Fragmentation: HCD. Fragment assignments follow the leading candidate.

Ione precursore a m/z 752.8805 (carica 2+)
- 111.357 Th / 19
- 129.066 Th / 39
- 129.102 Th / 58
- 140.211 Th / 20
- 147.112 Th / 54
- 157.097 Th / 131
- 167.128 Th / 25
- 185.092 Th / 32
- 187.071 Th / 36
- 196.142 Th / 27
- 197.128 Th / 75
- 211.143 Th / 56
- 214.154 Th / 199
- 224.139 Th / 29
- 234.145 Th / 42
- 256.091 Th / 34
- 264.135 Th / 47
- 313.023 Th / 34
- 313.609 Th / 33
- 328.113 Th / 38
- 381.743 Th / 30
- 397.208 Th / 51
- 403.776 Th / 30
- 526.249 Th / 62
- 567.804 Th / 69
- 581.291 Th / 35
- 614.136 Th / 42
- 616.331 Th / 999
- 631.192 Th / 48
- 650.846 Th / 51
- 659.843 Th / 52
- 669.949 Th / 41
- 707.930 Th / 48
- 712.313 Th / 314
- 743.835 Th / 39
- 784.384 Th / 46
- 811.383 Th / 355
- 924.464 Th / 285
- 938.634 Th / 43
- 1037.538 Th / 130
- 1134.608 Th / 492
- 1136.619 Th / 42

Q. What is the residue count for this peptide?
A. 14 residues.

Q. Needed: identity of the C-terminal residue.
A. That is lysine (K).

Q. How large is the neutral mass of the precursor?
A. Mass (neutral) 1503.746 Da, computed as (m/z − 1.00728) × 2.

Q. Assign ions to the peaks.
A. 147.11 -> y1 +K, 234.15 -> y2 +S, 397.21 -> y3 +Y, 526.25 -> y4 +E, 712.31 -> y6 +GE, 811.38 -> y7 +V, 924.46 -> y8 +I, 1037.54 -> y9 +I, 1134.61 -> y10 +P, 567.80 -> y10²⁺, 616.33 -> y11²⁺ +P, 659.84 -> y12²⁺ +S, 187.07 -> b2 +AD, 581.29 -> b6, 129.10 -> y1-H2O, 650.85 -> y12-H2O²⁺, 256.09 -> b3-H2O, 157.10 -> internal-VG, 185.09 -> internal-SP, 211.14 -> internal-PI

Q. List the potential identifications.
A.
- ADSPPIIVGEEYSK (prob. 99%)

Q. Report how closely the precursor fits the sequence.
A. Theoretical m/z = 752.8801, thus error = +0.5 ppm.